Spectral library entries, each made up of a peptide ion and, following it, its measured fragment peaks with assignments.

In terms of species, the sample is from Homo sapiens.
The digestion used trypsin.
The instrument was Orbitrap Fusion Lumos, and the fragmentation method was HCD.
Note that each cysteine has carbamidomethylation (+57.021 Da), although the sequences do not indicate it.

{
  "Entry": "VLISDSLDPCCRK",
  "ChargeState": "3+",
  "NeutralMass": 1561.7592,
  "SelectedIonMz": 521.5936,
  "peaks": [[133.060,318],[133.086,112],[141.102,181],[147.113,215,"y1"],[159.091,115],[167.081,90],[171.076,102],[173.128,120],[185.165,412,"a2"],[186.087,106],[198.087,105],[199.180,91],[200.139,106],[201.123,117],[204.098,117],[212.066,87],[213.159,185,"b2"],[218.150,400],[229.093,303],[272.175,150],[300.170,98],[316.150,95],[329.181,152],[339.130,153],[342.177,122],[347.192,134],[356.157,88],[360.668,144,"y5²⁺"],[384.151,253],[418.229,529],[453.209,93],[462.246,111],[496.252,122],[497.236,309],[513.783,999],[514.272,277],[531.313,519],[565.298,118],[590.305,453],[592.232,112],[609.335,141],[619.269,174,"y10²⁺"],[627.357,207],[639.325,104],[644.397,278],[657.335,136],[675.810,117,"y11²⁺"],[680.371,100],[703.388,859],[720.328,904,"y5"],[742.384,539],[758.440,215],[809.414,321],[812.357,142],[816.471,416],[829.477,402],[835.354,244,"y6"],[880.449,113],[914.490,94],[916.507,266],[928.464,136],[932.503,286],[940.498,111,"b9"],[1237.529,144,"y10"]]
}
Confidence in the match: secure

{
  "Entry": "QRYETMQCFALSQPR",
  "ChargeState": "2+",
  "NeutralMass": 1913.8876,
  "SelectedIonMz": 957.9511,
  "peaks": [[158.093,18,"y1-NH3"],[175.119,30,"y1"],[251.114,34],[255.146,169,"y2-NH3"],[268.141,97,"b2-NH3"],[272.172,113,"y2"],[285.168,61,"b2"],[293.114,18,"int YE"],[365.194,17],[366.178,18],[400.231,33,"y3"],[414.179,24],[431.205,21,"b3-NH3"],[487.264,64,"y4"],[549.231,20,"b8²⁺"],[549.280,20,"a4"],[560.249,20,"b4-NH3"],[577.274,73,"b4"],[600.349,50,"y5"],[626.260,19],[644.274,19],[658.284,25,"b10²⁺"],[671.386,65,"y6"],[678.323,18,"b5"],[809.364,34,"b6"],[818.455,68,"y7"],[893.925,18,"y14²⁺"],[894.427,22,"y14²⁺ iso1"],[912.450,30],[927.436,26],[935.943,74],[937.428,68,"b7"],[940.438,119],[942.949,18],[948.950,524,"precursor-H2O²⁺"],[949.447,999,"precursor-NH3²⁺"],[978.486,129,"y8"],[1006.445,21],[1069.460,19,"a8"],[1089.521,30,"y9-NH3"],[1097.455,40,"b8"],[1106.545,136,"y9"],[1216.528,37,"a9"],[1237.587,124,"y10"],[1244.523,39,"b9"],[1287.566,43,"a10"],[1298.540,23,"b10-NH3"],[1315.561,92,"b10"],[1338.634,221,"y11"],[1400.650,58,"a11"],[1428.646,71,"b11"],[1449.668,20,"y12-H2O"],[1467.678,109,"y12"],[1487.683,31,"a12"],[1497.668,38,"b12-H2O"],[1515.678,60,"b12"],[1598.725,18],[1615.741,97,"a13"],[1625.725,19,"b13-H2O"],[1626.720,32,"b13-NH3"],[1630.741,231,"y13"],[1643.735,115,"b13"],[1741.787,25],[1758.802,40]]
}
Confidence in the match: secure